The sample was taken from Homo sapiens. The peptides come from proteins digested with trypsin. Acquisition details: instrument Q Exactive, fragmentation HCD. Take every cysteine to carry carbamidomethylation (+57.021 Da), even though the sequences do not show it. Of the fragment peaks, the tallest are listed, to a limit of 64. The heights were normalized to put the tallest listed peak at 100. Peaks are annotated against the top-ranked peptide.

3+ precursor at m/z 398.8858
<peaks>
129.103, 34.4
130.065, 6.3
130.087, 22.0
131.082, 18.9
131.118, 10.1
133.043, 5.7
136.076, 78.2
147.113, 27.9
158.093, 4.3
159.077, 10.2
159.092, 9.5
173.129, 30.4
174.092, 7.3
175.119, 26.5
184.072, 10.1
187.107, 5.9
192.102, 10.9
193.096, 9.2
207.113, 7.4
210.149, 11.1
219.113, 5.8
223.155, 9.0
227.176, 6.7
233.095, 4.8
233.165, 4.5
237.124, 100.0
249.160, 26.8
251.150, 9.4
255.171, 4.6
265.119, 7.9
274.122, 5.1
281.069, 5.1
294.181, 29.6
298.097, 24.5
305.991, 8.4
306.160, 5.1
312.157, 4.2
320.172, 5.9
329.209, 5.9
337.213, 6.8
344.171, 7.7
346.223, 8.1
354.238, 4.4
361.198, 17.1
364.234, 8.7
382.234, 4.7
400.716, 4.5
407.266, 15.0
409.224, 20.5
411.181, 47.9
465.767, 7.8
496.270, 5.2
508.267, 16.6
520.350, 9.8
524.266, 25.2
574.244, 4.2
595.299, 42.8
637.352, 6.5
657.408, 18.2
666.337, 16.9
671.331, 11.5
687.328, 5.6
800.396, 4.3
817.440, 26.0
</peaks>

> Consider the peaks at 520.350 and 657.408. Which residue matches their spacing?
gap=137.058; residue=histidine (H); residue mass=137.059

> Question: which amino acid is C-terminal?
Lysine, i.e. K.

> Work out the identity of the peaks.
y(1) at 147.11, y(2) at 294.18, y(3) at 407.27, y(4) at 520.35, y(5) at 657.41, y(5) 2+ at 329.21, y(6) at 817.44, y(6) 2+ at 409.22, y(7) 2+ at 465.77, b(2) at 265.12, y(1)-H2O at 129.10, y(1)-NH3 at 130.09, a(2) at 237.12, int(HII) at 364.23, int(ICH) at 411.18, int(ICHI) at 524.27, int(YICH) at 574.24, imm. C(cam) at 133.04, imm. Y at 136.08

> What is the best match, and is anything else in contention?
TYICHIIFK
Chance of being right: 99%
Other possibilities: -

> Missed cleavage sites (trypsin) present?
Zero.

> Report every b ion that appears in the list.
b2.